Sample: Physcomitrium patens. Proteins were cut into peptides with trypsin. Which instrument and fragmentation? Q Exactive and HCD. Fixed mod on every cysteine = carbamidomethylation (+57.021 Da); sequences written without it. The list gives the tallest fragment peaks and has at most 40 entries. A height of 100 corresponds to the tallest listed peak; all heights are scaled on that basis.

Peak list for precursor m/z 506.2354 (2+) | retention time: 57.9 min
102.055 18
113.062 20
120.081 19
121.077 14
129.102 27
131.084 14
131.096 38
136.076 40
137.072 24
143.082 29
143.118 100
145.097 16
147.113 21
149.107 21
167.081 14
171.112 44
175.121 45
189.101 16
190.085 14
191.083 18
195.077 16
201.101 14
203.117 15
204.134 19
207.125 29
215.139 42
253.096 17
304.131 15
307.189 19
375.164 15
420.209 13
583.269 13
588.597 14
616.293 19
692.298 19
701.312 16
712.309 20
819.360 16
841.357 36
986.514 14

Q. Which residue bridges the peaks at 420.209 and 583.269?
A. The gap amounts to 163.060; the matching residue is tyrosine (Y) at residue mass 163.063.

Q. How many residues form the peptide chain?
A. 9 residues.

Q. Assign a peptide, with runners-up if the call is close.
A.
- GLEEYSEGK	99%

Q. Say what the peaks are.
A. 102.055 is E immonium, 129.102 is y1-H2O, 136.076 is Y immonium, 143.118 is a2, 147.113 is y1, 171.112 is b2, 204.134 is y2, 420.209 is y4, 583.269 is y5, 712.309 is y6, 841.357 is y7

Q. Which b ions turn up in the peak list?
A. b2.

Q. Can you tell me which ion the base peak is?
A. m/z 143.118 is identified as a2, representing the first 2 residues (GL), charge 1+, minus CO.

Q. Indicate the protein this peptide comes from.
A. Lysine--tRNA ligase (LOC112281641, A0A2K1KMK5), residues 439 to 447.